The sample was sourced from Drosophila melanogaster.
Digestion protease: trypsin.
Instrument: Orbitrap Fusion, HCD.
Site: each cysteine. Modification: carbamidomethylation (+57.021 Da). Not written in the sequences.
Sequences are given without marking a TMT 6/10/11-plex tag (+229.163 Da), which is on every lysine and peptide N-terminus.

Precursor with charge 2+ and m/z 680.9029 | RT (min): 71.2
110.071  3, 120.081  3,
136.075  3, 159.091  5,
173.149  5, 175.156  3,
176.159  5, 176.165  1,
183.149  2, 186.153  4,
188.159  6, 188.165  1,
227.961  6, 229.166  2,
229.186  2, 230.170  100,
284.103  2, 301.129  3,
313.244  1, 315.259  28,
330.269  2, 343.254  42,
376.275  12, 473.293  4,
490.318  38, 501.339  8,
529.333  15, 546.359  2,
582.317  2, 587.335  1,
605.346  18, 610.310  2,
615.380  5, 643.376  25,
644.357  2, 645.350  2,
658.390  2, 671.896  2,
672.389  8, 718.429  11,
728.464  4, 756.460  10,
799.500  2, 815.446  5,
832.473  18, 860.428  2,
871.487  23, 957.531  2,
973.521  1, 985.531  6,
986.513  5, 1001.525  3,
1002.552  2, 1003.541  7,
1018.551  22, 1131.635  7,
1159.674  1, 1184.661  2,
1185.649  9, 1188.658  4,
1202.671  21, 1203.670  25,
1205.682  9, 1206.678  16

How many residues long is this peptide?
7 residues.

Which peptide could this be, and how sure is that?
LWNLDNK
Certainty: secure, 99%

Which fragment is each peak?
230.170 [tag ion]; 343.254 [b1]; 490.318 [y2]; 315.259 [a1]; 643.376 [b3]; 871.487 [b5]; 1018.551 [y6]; 832.473 [y5]; 605.346 [y3]; 529.333 [b2]; 376.275 [y1]; 718.429 [y4]; 756.460 [b4]; 501.339 [a2]; 672.389 [prec-NH3(2+)]; 985.531 [b6]; 615.380 [a3]; 815.446 [y5-NH3]; 159.091 [immonium W]; 473.293 [y2-NH3]; 728.464 [a4]; 301.129 [internal-WN]; 1001.525 [y6-NH3]; 957.531 [a6]; 671.896 [prec-H2O(2+)]; 587.335 [y3-H2O]

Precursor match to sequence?
Error -0.3 ppm vs. calculated m/z 680.9031.